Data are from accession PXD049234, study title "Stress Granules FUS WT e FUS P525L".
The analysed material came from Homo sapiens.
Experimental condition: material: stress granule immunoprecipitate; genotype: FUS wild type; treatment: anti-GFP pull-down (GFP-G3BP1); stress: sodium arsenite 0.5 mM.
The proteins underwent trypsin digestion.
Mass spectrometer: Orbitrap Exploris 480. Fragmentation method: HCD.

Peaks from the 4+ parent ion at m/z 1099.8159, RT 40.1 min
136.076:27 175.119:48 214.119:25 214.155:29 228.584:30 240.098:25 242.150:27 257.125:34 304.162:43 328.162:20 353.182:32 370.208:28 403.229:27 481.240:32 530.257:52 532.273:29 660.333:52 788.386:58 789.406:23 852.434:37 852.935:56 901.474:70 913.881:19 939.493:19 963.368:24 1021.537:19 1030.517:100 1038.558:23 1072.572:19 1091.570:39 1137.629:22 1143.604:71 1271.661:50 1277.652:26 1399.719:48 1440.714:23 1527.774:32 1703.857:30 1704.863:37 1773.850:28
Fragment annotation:
175.119	y1+
304.162	y2+
403.229	y3+
532.273	y4+
660.333	y5+
788.386	y6+
901.474	y7+
1030.517	y8+
1143.604	y9+
1271.661	y10+
1399.719	y11+
1527.774	y12+
242.150	b2+
370.208	b3+
939.493	b8+
1038.558	b9+
1137.629	b10+
353.182	b3-NH3+
481.240	b4-NH3+
1021.537	b9-NH3+
214.155	a2+
257.125	int. QQ
328.162	int. AQQ
Hits:
* QIQQLEAQVVVLEQSHSPAQLEVDAQQQQLELQQEVER, probable
Modifications: none; Share of listed intensity explained: 64%; Bonds covered: 17 of 37; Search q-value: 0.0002; Precursor neutral mass: 4395.234 Da; Residues the ladder does not order: Q1-I2, Q4-Q8, V11-Q26